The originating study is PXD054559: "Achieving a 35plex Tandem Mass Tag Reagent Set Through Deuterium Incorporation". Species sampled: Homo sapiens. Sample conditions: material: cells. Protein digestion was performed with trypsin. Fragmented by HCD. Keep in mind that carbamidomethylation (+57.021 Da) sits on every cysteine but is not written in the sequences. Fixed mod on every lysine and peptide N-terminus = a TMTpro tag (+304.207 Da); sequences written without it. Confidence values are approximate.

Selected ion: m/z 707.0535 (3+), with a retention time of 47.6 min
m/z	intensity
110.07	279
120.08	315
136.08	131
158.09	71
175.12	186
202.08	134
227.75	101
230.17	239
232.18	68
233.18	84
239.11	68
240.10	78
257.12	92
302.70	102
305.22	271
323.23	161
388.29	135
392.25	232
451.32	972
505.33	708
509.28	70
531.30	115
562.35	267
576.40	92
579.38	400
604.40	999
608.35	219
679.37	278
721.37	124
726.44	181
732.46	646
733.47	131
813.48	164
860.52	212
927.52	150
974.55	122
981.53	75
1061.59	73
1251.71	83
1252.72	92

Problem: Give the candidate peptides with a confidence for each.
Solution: SLVQQNSMNSFQK
Assignment confidence: 99%

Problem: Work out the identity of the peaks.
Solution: 120.08 (imm. F); 202.08 (internal-NS); 257.12 (internal-QQ); 305.22 (tag ion); 392.25 (b1); 451.32 (y1); 505.33 (b2); 562.35 (y2-NH3); 576.40 (a3); 579.38 (y2); 604.40 (b3); 726.44 (y3); 732.46 (b4); 813.48 (y4); 860.52 (b5); 927.52 (y5); 974.55 (b6); 1061.59 (b7)